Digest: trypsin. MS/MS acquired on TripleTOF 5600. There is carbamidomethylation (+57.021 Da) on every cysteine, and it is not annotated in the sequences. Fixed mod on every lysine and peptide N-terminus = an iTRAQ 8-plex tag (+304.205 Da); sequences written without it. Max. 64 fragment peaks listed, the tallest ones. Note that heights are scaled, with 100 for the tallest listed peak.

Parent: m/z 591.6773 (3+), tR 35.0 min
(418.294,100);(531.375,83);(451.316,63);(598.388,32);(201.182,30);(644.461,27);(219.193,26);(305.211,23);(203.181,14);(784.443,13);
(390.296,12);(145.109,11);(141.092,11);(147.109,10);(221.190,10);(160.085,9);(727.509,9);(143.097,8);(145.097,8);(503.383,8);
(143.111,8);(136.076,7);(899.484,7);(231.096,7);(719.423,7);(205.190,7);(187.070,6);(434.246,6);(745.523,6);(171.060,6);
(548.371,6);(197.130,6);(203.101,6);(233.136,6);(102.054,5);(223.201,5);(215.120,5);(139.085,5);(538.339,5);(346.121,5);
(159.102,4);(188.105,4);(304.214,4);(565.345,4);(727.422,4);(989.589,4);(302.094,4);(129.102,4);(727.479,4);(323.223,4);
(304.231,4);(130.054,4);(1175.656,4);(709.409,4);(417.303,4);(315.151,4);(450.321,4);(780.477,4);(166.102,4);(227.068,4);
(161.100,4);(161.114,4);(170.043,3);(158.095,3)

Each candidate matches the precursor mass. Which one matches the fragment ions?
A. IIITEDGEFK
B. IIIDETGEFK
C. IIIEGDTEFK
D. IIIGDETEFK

A
Matched b and y ions by option: 11 for A, 9 for B, 7 for C and 7 for D.

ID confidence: 99%
Fragment ions: {"Imm-E": 102.054, "int GE": 187.070, "int TE-CO": 203.101, "int TE": 231.096, "int EDG": 302.094, "cleaved tag": 305.211, "int TED": 346.121, "a1": 390.296, "b1": 418.294, "y1": 451.316, "a2": 503.383, "b2": 531.375, "y2": 598.388, "b3": 644.461, "y3-H2O": 709.409, "y3": 727.422, "b4-H2O": 727.509, "b4": 745.523, "y4": 784.443, "y5": 899.484, "b6": 989.589, "b8": 1175.656}